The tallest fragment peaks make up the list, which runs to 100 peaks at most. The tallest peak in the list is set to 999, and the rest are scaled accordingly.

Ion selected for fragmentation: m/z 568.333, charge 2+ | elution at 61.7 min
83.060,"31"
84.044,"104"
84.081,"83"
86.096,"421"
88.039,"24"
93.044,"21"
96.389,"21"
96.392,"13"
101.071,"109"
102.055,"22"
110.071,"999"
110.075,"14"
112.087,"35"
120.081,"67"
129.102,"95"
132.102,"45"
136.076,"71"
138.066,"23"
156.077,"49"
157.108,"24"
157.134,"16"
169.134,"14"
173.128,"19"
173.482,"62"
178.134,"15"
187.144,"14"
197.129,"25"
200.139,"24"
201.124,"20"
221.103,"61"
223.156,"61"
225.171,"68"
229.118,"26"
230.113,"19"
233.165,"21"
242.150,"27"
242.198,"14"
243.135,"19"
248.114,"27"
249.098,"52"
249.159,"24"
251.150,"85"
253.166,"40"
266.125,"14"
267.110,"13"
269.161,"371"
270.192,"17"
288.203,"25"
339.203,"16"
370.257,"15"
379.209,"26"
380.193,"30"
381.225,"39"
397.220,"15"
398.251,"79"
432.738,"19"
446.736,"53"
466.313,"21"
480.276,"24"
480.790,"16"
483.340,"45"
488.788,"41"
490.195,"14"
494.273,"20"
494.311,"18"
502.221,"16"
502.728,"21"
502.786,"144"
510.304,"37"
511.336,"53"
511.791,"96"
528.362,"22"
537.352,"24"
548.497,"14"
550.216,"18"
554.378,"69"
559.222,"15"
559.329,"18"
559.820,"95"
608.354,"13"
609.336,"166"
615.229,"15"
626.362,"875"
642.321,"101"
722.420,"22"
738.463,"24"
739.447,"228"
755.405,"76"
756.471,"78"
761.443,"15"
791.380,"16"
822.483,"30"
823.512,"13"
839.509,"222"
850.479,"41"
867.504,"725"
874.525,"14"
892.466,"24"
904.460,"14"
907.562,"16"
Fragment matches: 132.102 (y_1+ +L); 269.161 (y_2+ +H); 397.220 (y_3+ +Q); 510.304 (y_4+ +I); 270.192 (b_2+ +RL); 398.251 (b_3+ +Q); 511.336 (b_4+ +I); 626.362 (b_5+ +D); 739.447 (b_6+ +I); 867.504 (b_7+ +Q); 502.786 (b_8++ +H); 251.150 (y_2-H2O+); 379.209 (y_3-H2O+); 380.193 (y_3-NH3+); 253.166 (b_2-NH3+); 381.225 (b_3-NH3+); 494.311 (b_4-NH3+); 608.354 (b_5-H2O+); 609.336 (b_5-NH3+); 722.420 (b_6-NH3+); 850.479 (b_7-NH3+); 494.273 (b_8-NH3++); 242.198 (a_2+); 370.257 (a_3+); 483.340 (a_4+); 839.509 (a_7+); 559.329 (parent-H2O++); 559.820 (parent-NH3++); 201.124 (internal ID-CO); 229.118 (internal ID); 242.150 (internal LQ); 266.125 (internal QH); 84.044 (imm Q-NH3); 86.096 (imm L/I); 88.039 (imm D); 101.071 (imm Q); 110.071 (imm H); 112.087 (imm R-NH3)
ID: RLQIDIQHL, probability 99%
Modified residues: none | Elemental formula: C50H86N16O14 | Calculated monoisotopic mass: 1134.6509 Da | Intensity explained: 72% | Bond coverage: 7 of 8 | Protein match: tRNA:m(4)X modification enzyme TRM13 homolog (TRMT13, Q9NUP7) | Species: Homo sapiens | Precursor neutral mass: 1134.651 Da | Residues whose order the peaks leave open: R1-L2

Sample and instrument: This one is from Homo sapiens. Sample conditions: run type: fraction series; strain: SK-N-MC expressing HLA-A*02:01; material: cells; health: Ewing sarcoma; treatment: interferon gamma; dose: 100 IU/mL; time: 24 h; extract: HLA class I peptides (bb7.2 immunoprecipitation); fraction: 3. The peptides were analyzed without enzymatic digestion. Instrument: Orbitrap Fusion (fragmentation by HCD).